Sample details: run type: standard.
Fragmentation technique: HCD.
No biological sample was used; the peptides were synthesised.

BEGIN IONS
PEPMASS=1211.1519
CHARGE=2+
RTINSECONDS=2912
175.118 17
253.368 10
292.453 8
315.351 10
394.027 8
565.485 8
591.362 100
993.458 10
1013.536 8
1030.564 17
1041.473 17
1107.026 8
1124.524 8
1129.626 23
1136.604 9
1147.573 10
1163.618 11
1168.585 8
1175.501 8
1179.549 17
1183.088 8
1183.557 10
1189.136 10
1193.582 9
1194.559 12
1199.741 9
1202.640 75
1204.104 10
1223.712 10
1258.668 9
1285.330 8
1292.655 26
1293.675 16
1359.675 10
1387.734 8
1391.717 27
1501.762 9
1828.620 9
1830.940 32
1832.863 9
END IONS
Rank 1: VFQILYRNEEVPINDAVVFR
Probability: 0.90
Chemical formula: C112H173N29O31; Error: +1.7 ppm; Cleavages seen: 7 of 19; Observed mass: 2420.289 Da
Fragment annotation: 175.118: y1, 591.362: y5, 1013.536: y9-NH3, 1030.564: y9, 1129.626: y10, 1163.618: b9, 1202.640: prec-NH3(2+), 1258.668: y11, 1292.655: b10, 1387.734: y12, 1391.717: b11, 1501.762: y13, 1830.940: b15